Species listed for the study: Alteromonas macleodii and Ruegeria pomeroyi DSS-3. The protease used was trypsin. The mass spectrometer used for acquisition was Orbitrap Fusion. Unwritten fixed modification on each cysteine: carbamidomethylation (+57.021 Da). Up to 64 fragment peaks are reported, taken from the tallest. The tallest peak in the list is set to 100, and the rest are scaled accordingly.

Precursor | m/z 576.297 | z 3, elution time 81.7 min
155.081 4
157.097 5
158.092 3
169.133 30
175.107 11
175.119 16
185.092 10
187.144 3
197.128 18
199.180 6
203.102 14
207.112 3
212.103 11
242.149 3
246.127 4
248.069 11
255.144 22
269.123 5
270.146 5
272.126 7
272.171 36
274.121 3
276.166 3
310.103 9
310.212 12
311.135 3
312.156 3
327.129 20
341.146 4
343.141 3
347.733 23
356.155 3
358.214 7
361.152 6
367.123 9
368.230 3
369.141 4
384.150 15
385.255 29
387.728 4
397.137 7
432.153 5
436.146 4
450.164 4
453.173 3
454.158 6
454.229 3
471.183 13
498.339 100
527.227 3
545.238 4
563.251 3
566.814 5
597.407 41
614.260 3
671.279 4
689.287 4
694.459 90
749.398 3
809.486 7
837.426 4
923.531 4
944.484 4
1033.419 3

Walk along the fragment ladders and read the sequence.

Charge 3+ and m/z 576.297 put the neutral mass of the precursor at 1725.869 Da.

y-ion ladder, read starting at the C-terminus, from H2O plus a proton (19.018):
y1 175.119: +156.101 = R
y2 272.171: +97.052 = P
y3 385.255: +113.084 = L/I
y4 498.339: +113.084 = L/I
y5 597.407: +99.068 = V
y6 694.459: +97.052 = P
y7 809.486: +115.027 = D
y8 923.531: +114.045 = N
What is left from the last y ion to MH+: 803.35 = a gap, left open

b series read N-terminus first; origin at a proton (1.007):
b2 203.102: +202.095 = a gap that could be A + M, or T + T
b4 450.164: +247.062 = a gap that could be C(+57.02) + S
b5 563.251: +113.087 = L/I
b(n) 1033.419: +470.168 = a gap, left open

b 563.251 plus y 923.531 differs from the neutral mass plus two protons by 241.10 = a gap, left open

From these steps alone: <202.095><247.062>L<241.10>NDPVLLPR. L = Leu or Ile.

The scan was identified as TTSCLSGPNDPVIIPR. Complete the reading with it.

TT weighs 202.095, for the gap of 202.095.
SC[Carbamidomethyl] weighs 247.063, for the gap of 247.062.
SGP weighs 241.106, for the gap of 241.10.
Peptide mass: 1725.872 Da (calculated).

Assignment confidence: high
Explained peaks: int GP at 155.081, y1-17 at 158.092, int PV-28 at 169.133, a2 at 175.107, y1 at 175.119, b2-18 at 185.092, int PV at 197.128, b2 at 203.102, int PN at 212.103, int CL-28 at 246.127, int SC at 248.069, y2-17 at 255.144, int GPN at 269.123, b3-18 at 272.126, y2 at 272.171, int CL at 274.121, int PVI at 310.212, int DPV at 312.156, int PND at 327.129, int SCL-18 at 343.141, y6^2+ at 347.733, int SGPN at 356.155, int SCL at 361.152, y3-17 at 368.230, int GPND at 384.150, y3 at 385.255, b4-18 at 432.153, b4 at 450.164, y4 at 498.339, b5-18 at 545.238, b5 at 563.251, y5 at 597.407, b7-18 at 689.287, y6 at 694.459, y7 at 809.486, y8 at 923.531, b10 at 1033.419